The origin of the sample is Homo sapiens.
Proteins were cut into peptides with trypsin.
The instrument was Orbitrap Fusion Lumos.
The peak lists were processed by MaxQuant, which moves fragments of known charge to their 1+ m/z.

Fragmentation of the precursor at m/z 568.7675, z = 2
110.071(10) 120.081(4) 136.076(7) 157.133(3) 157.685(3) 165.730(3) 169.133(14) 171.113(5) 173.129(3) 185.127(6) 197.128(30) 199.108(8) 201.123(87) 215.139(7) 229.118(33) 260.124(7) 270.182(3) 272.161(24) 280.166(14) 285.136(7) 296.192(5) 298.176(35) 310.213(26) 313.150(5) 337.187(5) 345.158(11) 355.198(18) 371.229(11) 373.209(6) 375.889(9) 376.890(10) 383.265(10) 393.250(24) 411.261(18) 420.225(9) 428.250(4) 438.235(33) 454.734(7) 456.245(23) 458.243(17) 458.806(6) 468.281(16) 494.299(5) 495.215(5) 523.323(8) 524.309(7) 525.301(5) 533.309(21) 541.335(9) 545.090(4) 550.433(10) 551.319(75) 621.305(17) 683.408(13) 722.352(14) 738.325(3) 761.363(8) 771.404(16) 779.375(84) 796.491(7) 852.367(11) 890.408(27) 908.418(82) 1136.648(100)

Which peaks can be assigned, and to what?
201.123 is a2, 779.375 is y6, 908.418 is y7, 229.118 is b2, 890.408 is y7-H2O, 458.243 is y3, 621.305 is y4, 722.352 is y5, 345.158 is y2, 761.363 is y6-H2O, 136.076 is imm. Y, 185.127 is y1

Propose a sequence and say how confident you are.
DLEGTYLC(cam)R(+10)
Confidence: 99%

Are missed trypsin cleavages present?
Zero.

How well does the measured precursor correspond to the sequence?
Theoretical m/z = 568.7676, thus error = -0.2 ppm.

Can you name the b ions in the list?
b2.

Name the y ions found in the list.
y1, y2, y3, y4, y5, y6 and y7.